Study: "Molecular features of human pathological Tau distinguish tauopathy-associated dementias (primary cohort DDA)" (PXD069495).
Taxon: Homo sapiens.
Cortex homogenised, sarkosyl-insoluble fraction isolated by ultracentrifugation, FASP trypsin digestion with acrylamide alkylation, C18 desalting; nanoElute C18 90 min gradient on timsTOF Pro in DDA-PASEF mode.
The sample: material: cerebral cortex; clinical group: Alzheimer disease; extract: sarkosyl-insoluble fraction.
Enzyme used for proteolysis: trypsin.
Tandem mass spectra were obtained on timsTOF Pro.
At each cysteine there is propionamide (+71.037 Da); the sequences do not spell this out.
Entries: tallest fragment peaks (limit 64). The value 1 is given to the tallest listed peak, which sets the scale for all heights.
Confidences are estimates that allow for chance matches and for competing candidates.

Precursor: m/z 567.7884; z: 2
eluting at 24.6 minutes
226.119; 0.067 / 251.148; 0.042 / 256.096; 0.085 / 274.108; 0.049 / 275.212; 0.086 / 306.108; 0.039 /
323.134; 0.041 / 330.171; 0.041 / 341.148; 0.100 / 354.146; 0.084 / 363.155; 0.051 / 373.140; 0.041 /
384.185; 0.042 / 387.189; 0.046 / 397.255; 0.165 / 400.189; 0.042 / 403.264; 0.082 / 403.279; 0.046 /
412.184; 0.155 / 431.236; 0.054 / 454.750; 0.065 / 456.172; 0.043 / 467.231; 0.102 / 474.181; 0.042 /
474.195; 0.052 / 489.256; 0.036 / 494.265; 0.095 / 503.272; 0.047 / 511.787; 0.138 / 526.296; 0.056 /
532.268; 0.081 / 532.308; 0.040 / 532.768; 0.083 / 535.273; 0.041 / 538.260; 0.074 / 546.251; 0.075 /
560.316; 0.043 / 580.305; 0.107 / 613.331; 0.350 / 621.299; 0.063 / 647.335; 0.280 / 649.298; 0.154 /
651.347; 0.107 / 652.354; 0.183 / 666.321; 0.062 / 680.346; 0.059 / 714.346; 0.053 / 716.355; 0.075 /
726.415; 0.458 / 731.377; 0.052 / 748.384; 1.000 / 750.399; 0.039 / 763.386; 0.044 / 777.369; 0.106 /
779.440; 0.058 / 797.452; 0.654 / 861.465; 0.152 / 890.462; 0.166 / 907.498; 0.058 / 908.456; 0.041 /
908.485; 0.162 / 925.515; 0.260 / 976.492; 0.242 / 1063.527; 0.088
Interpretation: ASDITDEQKK [99%]
Mods: none
Bonds covered: 8 of 9
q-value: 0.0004
Peptide ends: one end was not made by the enzyme
Order not shown by the fragments: none
Peak annotations:
256.096	b3-H2O
274.108	b3
275.212	y2
387.189	b4
403.264	y3
431.236	y7^2+
474.181	int(TDEQ)
532.268	y9^2+
532.308	y4
532.768	y9^2+ isotope
647.335	y5
748.384	y6
861.465	y7
976.492	y8
1063.527	y9